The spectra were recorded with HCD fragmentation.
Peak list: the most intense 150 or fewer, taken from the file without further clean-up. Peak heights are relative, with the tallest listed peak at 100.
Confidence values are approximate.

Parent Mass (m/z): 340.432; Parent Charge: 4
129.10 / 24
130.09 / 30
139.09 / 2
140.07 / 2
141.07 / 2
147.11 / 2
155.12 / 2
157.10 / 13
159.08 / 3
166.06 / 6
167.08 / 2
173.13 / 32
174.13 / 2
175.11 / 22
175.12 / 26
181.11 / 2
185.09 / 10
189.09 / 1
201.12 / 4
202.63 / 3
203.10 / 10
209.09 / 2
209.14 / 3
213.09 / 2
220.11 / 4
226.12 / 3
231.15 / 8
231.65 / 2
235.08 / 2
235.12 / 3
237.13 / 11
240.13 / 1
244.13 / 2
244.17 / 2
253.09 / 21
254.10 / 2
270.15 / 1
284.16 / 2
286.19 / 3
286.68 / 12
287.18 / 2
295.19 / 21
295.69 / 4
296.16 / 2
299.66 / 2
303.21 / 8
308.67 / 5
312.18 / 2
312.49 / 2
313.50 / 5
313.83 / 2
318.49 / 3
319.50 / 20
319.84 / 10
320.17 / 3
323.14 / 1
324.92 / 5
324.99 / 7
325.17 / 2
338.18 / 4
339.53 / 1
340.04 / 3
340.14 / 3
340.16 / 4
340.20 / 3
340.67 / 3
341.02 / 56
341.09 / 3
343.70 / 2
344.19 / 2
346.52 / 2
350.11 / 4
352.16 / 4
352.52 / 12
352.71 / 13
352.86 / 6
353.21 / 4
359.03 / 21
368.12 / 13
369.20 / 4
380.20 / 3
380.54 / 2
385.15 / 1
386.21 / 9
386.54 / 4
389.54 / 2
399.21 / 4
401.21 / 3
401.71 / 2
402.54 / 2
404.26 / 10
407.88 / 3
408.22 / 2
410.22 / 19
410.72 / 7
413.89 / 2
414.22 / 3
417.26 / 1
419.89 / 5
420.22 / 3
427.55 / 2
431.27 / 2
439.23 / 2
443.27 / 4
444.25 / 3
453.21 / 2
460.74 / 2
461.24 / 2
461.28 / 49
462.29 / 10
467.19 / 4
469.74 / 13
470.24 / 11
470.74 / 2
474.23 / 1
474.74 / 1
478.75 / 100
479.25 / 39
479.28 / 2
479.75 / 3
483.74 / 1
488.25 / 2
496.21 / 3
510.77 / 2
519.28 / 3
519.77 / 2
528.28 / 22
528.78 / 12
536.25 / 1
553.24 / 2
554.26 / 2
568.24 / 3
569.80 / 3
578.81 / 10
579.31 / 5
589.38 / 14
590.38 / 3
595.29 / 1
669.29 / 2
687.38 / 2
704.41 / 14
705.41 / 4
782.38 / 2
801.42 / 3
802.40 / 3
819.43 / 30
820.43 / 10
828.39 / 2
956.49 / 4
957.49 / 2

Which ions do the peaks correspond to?
175.12 is y1 +R, 303.21 is y2 +K, 404.26 is y3 +T, 202.63 is y3++, 461.28 is y4 +G, 231.15 is y4++, 589.38 is y5 +K, 295.19 is y5++, 704.41 is y6 +D, 352.71 is y6++, 819.43 is y7 +D, 410.22 is y7++, 956.49 is y8 +H, 478.75 is y8++, 319.50 is y8+++, 528.28 is y9++ +V, 352.52 is y9+++, 578.81 is y10++ +T, 386.21 is y10+++, 419.89 is y11+++ +T, 203.10 is b2 +TT, 286.19 is y2-NH3, 443.27 is y4-H2O, 444.25 is y4-NH3, 286.68 is y5-NH3++, 687.38 is y6-NH3, 343.70 is y6-H2O++, 344.19 is y6-NH3++, 801.42 is y7-H2O, 802.40 is y7-NH3, 401.21 is y7-H2O++, 401.71 is y7-NH3++, 469.74 is y8-H2O++, 470.24 is y8-NH3++, 519.28 is y9-H2O++, 569.80 is y10-H2O++, 185.09 is b2-H2O, 175.11 is a2, 141.07 is internal GT-H2O, 159.08 is internal GT, 173.13 is internal TV-CO, 201.12 is internal TV, 209.14 is internal VH-CO, 237.13 is internal VH, 244.13 is internal DK, 253.09 is internal HD, 320.17 is internal TVH-H2O, 338.18 is internal TVH, 352.16 is internal VHD, 368.12 is internal HDD, 439.23 is internal TTVH, 453.21 is internal TVHD, 467.19 is internal VHDD, 496.21 is internal HDDK, 174.13 is internal TV-CO isotope, 231.65 is y4++ isotope, 254.10 is internal HD isotope, 287.18 is y5-NH3++ isotope, 295.69 is y5++ isotope, 319.84 is y8+++ isotope, 352.86 is y9+++ isotope, 353.21 is y6++ isotope, 386.54 is y10+++ isotope, 410.72 is y7++ isotope, 420.22 is y11+++ isotope, 462.29 is y4 isotope, 470.74 is y8-NH3++ isotope, 479.25 is y8++ isotope, 479.75 is y8++ 2nd isotope, 528.78 is y9++ isotope, 579.31 is y10++ isotope, 590.38 is y5 isotope, 705.41 is y6 isotope, 820.43 is y7 isotope, 957.49 is y8 isotope

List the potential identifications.
1) TTTVHDDKGTKR - 0.99

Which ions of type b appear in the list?
b2.

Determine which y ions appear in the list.
y1, y2, y3, y4, y5, y6, y7, y8, y9, y10 and y11.